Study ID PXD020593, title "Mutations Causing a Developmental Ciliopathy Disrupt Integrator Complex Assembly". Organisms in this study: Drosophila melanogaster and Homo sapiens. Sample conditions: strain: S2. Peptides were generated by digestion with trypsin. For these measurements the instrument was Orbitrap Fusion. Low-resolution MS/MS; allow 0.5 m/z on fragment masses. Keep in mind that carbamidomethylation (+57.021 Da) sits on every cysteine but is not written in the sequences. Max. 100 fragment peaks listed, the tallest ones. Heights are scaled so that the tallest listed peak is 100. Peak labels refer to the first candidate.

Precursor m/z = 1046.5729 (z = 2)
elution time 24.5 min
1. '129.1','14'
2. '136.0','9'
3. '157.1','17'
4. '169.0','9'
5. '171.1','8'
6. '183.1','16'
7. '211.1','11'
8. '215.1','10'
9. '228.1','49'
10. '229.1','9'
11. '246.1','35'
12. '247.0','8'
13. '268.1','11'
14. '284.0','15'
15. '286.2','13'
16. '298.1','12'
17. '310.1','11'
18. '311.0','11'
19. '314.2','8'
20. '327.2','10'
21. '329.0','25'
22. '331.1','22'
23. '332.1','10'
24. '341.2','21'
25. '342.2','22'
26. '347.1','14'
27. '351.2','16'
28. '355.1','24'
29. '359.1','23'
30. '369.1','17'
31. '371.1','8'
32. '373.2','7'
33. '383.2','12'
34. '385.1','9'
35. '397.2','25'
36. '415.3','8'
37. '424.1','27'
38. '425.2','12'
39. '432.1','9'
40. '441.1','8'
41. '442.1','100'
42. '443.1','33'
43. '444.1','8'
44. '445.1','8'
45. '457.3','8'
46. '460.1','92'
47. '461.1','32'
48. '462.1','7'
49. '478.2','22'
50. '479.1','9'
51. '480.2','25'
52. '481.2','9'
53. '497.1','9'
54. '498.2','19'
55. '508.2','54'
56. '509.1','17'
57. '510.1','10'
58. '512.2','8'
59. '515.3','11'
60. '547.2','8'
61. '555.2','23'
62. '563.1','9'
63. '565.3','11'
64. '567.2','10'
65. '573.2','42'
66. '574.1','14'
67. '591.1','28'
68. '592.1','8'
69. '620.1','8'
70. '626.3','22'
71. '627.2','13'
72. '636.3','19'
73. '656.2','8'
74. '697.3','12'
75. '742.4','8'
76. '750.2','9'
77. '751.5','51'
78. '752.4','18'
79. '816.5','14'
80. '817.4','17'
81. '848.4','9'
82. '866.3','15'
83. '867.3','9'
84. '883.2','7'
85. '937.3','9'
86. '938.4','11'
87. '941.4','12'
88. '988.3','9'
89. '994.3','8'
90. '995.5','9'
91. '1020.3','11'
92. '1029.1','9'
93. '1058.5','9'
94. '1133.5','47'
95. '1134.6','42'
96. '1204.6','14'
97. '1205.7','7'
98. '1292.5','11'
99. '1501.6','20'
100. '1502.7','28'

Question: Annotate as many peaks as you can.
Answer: {"y(2)": 310.1, "y(4)": 508.2, "y(5)": 636.3, "y(8)": 937.3, "y(10)": 1133.5, "y(10)++": 567.2, "y(11)": 1204.6, "y(14)": 1501.6, "y(14)++": 751.5, "b(3)": 246.1, "b(4)": 359.1, "b(5)": 460.1, "b(6)": 591.1, "y(1)-H2O": 129.1, "b(3)-H2O": 228.1, "b(4)-H2O": 341.2, "b(5)-H2O": 442.1, "b(6)-H2O": 573.2, "b(10)-H2O": 941.4, "a(4)": 331.1, "a(5)": 432.1, "a(6)": 563.1, "imm(Y)": 136.0, "b(5)-H2O isotope": 443.1, "b(5) isotope": 461.1, "y(4) isotope": 509.1, "b(6)-H2O isotope": 574.1, "b(6) isotope": 592.1, "y(10) isotope": 1134.6, "y(11) isotope": 1205.7}

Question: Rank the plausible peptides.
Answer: SSAITMPISAPVSTLKPTYK
ID confidence: 99%

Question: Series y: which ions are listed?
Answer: y2, y4, y5, y8, y10, y11 and y14.

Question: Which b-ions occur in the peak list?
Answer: b3, b4, b5 and b6.

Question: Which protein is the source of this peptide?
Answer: Uncharacterized protein, isoform B (Dmel\CG10600, B7YZX6, Drosophila melanogaster), residues 1312 to 1331.

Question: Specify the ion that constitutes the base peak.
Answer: At m/z 442.1 the ion is b(5)-H2O, which denotes the first 5 residues (SSAIT), charge 1+ after loss of water.